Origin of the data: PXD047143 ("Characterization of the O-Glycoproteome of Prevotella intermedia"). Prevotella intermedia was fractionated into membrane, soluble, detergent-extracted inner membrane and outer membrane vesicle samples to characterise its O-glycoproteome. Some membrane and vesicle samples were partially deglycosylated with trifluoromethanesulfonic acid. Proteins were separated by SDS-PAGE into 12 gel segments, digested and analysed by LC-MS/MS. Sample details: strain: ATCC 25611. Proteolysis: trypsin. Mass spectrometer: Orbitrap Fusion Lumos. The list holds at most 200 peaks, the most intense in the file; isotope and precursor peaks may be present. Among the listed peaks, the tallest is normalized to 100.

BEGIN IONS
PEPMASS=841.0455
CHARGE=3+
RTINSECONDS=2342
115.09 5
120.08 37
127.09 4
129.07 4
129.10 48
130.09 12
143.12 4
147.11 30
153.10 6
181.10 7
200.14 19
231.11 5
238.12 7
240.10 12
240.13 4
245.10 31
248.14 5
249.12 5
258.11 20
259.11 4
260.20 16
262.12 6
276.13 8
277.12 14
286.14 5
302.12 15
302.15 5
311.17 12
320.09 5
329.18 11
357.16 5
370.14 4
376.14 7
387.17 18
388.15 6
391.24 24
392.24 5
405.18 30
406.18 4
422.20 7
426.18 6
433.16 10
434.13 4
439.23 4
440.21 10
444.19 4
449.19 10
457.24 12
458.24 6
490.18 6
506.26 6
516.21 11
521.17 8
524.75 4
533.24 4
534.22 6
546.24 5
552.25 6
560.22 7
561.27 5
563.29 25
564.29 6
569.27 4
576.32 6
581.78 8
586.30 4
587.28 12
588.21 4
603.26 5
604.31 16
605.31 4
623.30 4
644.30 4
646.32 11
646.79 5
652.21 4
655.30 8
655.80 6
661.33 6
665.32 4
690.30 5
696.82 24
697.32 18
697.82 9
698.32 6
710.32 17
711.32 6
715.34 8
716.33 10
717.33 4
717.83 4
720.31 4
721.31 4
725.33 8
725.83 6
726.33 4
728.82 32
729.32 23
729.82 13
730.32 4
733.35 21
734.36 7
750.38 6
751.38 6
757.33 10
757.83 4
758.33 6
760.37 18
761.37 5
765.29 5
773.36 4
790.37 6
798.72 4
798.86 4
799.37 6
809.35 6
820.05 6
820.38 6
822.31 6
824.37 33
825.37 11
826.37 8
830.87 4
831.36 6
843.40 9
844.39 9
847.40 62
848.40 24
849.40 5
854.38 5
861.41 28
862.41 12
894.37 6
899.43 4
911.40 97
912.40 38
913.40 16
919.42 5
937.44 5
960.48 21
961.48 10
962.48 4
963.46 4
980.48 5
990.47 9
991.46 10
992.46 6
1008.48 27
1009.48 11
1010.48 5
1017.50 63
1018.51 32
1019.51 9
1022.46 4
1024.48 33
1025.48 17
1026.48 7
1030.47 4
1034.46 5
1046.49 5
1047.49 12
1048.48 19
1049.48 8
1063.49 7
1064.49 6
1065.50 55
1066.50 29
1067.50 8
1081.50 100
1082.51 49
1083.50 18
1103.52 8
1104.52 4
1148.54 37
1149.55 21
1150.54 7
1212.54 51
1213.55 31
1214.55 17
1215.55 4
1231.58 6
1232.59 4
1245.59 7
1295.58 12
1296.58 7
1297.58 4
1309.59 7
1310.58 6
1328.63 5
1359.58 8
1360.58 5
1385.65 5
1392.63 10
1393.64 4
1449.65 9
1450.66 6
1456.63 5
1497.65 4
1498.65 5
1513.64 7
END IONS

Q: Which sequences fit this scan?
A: AKEQFEQFGPM[Oxidation]MGLSNM[Oxidation]GDMIK (prob. 99%)

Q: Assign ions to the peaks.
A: imm F (120.08) | y1-H2O (129.10) | y1-NH3 (130.09) | y1 (147.11) | b2 (200.14) | EQ-H2O internal (240.10) | PM[Oxidation] internal (245.10) | QF-CO internal (248.14) | FE-CO internal (249.12) | EQ internal (258.11) | FE-H2O internal (259.11) | y2 (260.20) | QF internal (276.13) | FE internal (277.12) | GPM[Oxidation] internal (302.12) | FGP internal (302.15) | b3-H2O (311.17) | M[Oxidation]GD internal (320.09) | b3 (329.18) | PM[Oxidation]M internal (376.14) | EQF-H2O internal (387.17) | y3 (391.24) | y3 isotope (392.24) | EQF internal (405.18) | EQF internal isotope (406.18) | b7-H2O++ (422.20) | GPM[Oxidation]M internal (433.16) | NM[Oxidation]GD internal (434.13) | b4-H2O (439.23) | b4-NH3 (440.21) | FGPM[Oxidation] internal (449.19) | b4 (457.24) | b4 isotope (458.24) | y4 (506.26) | QFEQ internal (533.24) | EQFE internal (534.22) | PM[Oxidation]MGL internal (546.24) | FEQF internal (552.25) | y5 (563.29) | y5 isotope (564.29) | a5 (576.32) | b10++ (581.78) | b5-H2O (586.30) | b5-NH3 (587.28) | b5 (604.31) | b5 isotope (605.31) | y6-CH4SO (646.32) | b11-NH3++ (646.79) | b11++ (655.30) | b11++ isotope (655.80) | y13-CH4SO++ (696.82) | y13-CH4SO++ isotope (697.32) | y13-CH4SO++ 2nd isotope (697.82) | y13-CH4SO++ 3rd isotope (698.32) | y6 (710.32) | y6 isotope (711.32) | b6-H2O (715.34) | b6-NH3 (716.33) | b6-NH3 isotope (717.33) | y13-NH3++ (720.31) | y14-CH4SO++ (725.33) | y14-CH4SO++ isotope (725.83) | y13++ (728.82) | y13++ isotope (729.32) | y13++ 2nd isotope (729.82) | y13++ 3rd isotope (730.32) | b6 (733.35) | b6 isotope (734.36) | y14++ (757.33) | y14++ isotope (757.83) | y7-CH4SO (760.37) | y7-CH4SO isotope (761.37) | y15-CH4SO++ (798.86) | y15-CH4SO++ isotope (799.37) | y7 (824.37) | y7 isotope (825.37) | y7 2nd isotope (826.37) | y15++ (830.87) | y15++ isotope (831.36) | b7-H2O (843.40) | b7-NH3 (844.39) | y8-CH4SO (847.40) | y8-CH4SO isotope (848.40) | y8-CH4SO 2nd isotope (849.40) | b7 (861.41) | b7 isotope (862.41) | y8-NH3 (894.37) | y8 (911.40) | y8 isotope (912.40) | y8 2nd isotope (913.40) | y9-CH4SO (960.48) | y9-CH4SO isotope (961.48) | a8 (980.48) | b8-H2O (990.47) | b8-NH3 (991.46) | b8-NH3 isotope (992.46) | b8 (1008.48) | b8 isotope (1009.48) | b8 2nd isotope (1010.48) | y10-CH4SO (1017.50) | y10-CH4SO isotope (1018.51) | y10-CH4SO 2nd isotope (1019.51) | y9 (1024.48) | y9 isotope (1025.48) | y9 2nd isotope (1026.48) | b9-H2O (1047.49) | b9-NH3 (1048.48) | b9-NH3 isotope (1049.48) | y10-H2O (1063.49) | b9 (1065.50) | b9 isotope (1066.50) | b9 2nd isotope (1067.50) | y10 (1081.50) | y10 isotope (1082.51) | y10 2nd isotope (1083.50) | y11-CH4SO (1148.54) | y11-CH4SO isotope (1149.55) | y11-CH4SO 2nd isotope (1150.54) | y11 (1212.54) | y11 isotope (1213.55) | y11 2nd isotope (1214.55) | y11 3rd isotope (1215.55) | b11-CH4SO (1245.59) | y12-CH4SO (1295.58) | y12-CH4SO isotope (1296.58) | y12-CH4SO 2nd isotope (1297.58) | b11 (1309.59) | b11 isotope (1310.58) | y12 (1359.58) | y12 isotope (1360.58) | y13-CH4SO (1392.63) | y13-CH4SO isotope (1393.64) | y14-CH4SO (1449.65) | y14-CH4SO isotope (1450.66) | y13 (1456.63) | b13 (1497.65) | b13 isotope (1498.65) | y14 (1513.64)

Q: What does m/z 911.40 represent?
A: Assignment for m/z 911.40: y8, i.e. the last 8 residues (SNMGDMIK), charge 1+.

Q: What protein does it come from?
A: Fibronectin type-III domain-containing protein (CUB97_04805, A0A2M8M8V0), residues 208 to 229; number of other genes with the same peptide: 12.